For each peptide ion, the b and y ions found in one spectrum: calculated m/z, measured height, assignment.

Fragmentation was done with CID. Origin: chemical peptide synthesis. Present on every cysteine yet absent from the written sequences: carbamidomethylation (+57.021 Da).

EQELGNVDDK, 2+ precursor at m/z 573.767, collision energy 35
<peaks>
	258.108 25 "b2"
	262.140 59 "y2"
	324.153 3 "y6^2"
	377.167 254 "y3"
	380.695 2 "y7^2"
	387.151 22 "b3"
	445.217 53 "y8^2"
	476.235 196 "y4"
	500.235 22 "b4"
	509.246 3 "y9^2"
	557.257 8 "b5"
	590.278 117 "y5"
	647.299 999 "y6"
	671.299 8 "b6"
	760.384 245 "y7"
	770.368 11 "b7"
	885.395 27 "b8"
	889.426 161 "y8"
	1000.422 7 "b9"
	1017.485 1 "y9"
</peaks>

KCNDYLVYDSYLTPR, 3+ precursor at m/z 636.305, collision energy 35
<peaks>
	175.119 1 "y1"
	202.092 3 "b3^2"
	243.655 4 "y4^2"
	272.172 334 "y2"
	289.133 3 "b2"
	325.187 8 "y5^2"
	341.137 10 "b5^2"
	368.703 21 "y6^2"
	373.219 923 "y3"
	397.679 58 "b6^2"
	403.176 5 "b3"
	426.217 22 "y7^2"
	447.213 136 "b7^2"
	486.303 730 "y4"
	507.748 125 "y8^2"
	518.203 26 "b4"
	528.745 187 "b8^2"
	557.282 42 "y9^2"
	586.258 109 "b9^2"
	613.824 21 "y10^2"
	629.774 62 "b10^2"
	649.367 204 "y5"
	681.266 93 "b5"
	695.356 7 "y11^2"
	736.399 194 "y6"
	767.848 999 "b12^2"
	794.350 332 "b6"
	809.891 120 "y13^2"
	818.372 618 "b13^2"
	851.426 177 "y7"
	866.898 10 "b14^2"
	889.906 6 "y14^2"
	893.419 505 "b7"
	1014.489 153 "y8"
	1056.482 56 "b8"
	1113.557 17 "y9"
	1171.509 22 "b9"
	1258.541 18 "b10"
	1389.705 6 "y11"
	1421.604 9 "b11"
	1504.732 1 "y12"
</peaks>

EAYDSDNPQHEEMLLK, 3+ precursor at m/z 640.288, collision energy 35
<peaks>
	187.144 1 "y3^2"
	201.087 11 "b2"
	260.197 12 "y2"
	317.186 7 "y5^2"
	364.150 5 "b3"
	373.281 9 "y3"
	450.236 84 "y7^2"
	479.177 7 "b4"
	504.321 21 "y4"
	514.266 15 "y8^2"
	562.792 764 "y9^2"
	566.209 11 "b5"
	579.228 12 "b10^2"
	619.814 321 "y10^2"
	633.364 17 "y5"
	677.327 639 "y11^2"
	681.236 12 "b6"
	708.271 2 "b12^2"
	720.843 998 "y12^2"
	762.407 16 "y6"
	773.791 3 "b13^2"
	778.357 999 "y13^2"
	795.279 8 "b7"
	859.888 345 "y14^2"
	886.875 7 "b15^2"
	892.332 3 "b8"
	895.407 15 "y15^2"
	899.466 5 "y7"
	1020.391 9 "b9"
	1027.524 1 "y8"
	1124.577 2 "y9"
	1157.449 1 "b10"
	1238.620 1 "y10"
	1415.535 1 "b12"
</peaks>

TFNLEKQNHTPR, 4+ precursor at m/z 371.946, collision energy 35
<peaks>
	136.589 1 "y2^2"
	175.119 15 "y1"
	187.113 8 "y3^2"
	249.123 47 "b2"
	251.465 2 "y6^3"
	255.643 10 "y4^2"
	272.172 55 "y2"
	294.163 11 "y7^3"
	312.664 7 "y5^2"
	337.177 8 "y8^3"
	363.166 419 "b3"
	371.521 1 "b9^3"
	373.219 2 "y3"
	374.872 10 "y9^3"
	376.694 7 "y6^2"
	412.886 545 "y10^3"
	437.554 5 "b11^3"
	440.741 46 "y7^2"
	461.909 999 "y11^3"
	476.250 8 "b4"
	488.248 4 "b8^2"
	505.262 65 "y8^2"
	510.278 4 "y4"
	556.778 20 "b9^2"
	561.804 63 "y9^2"
	605.293 2 "b5"
	607.302 1 "b10^2"
	618.826 15 "y10^2"
	624.321 8 "y5"
	692.360 1 "y11^2"
	733.388 1 "b6"
	752.380 1 "y6"
	861.446 1 "b7"
	880.475 1 "y7"
</peaks>

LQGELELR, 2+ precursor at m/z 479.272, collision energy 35
<peaks>
	175.119 14 "y1"
	242.150 315 "b2"
	288.203 53 "y2"
	299.171 19 "b3"
	330.190 3 "y5^2"
	417.246 53 "y3"
	422.730 120 "y7^2"
	428.214 45 "b4"
	530.330 101 "y4"
	541.298 12 "b5"
	659.372 37 "y5"
	670.341 16 "b6"
	716.394 999 "y6"
	783.425 17 "b7"
	844.452 15 "y7"
</peaks>

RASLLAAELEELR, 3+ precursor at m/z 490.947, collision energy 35
<peaks>
	158.092 3 "b3^2"
	175.119 58 "y1"
	228.146 4 "b2"
	271.176 8 "b5^2"
	273.648 16 "y4^2"
	288.203 135 "y2"
	306.695 74 "b6^2"
	330.190 175 "y5^2"
	342.214 205 "b7^2"
	394.711 77 "y6^2"
	406.735 348 "b8^2"
	417.246 215 "y3"
	428.262 29 "b4"
	430.230 141 "y7^2"
	463.277 999 "b9^2"
	465.748 74 "y8^2"
	522.290 2 "y9^2"
	527.798 378 "b10^2"
	541.346 101 "b5"
	546.288 697 "y4"
	578.832 6 "y10^2"
	592.320 250 "b11^2"
	612.383 187 "b6"
	648.862 240 "b12^2"
	659.372 313 "y5"
	683.420 135 "b7"
	788.415 127 "y6"
	812.462 298 "b8"
	859.452 36 "y7"
	925.547 15 "b9"
	930.489 12 "y8"
	1183.632 7 "b11"
</peaks>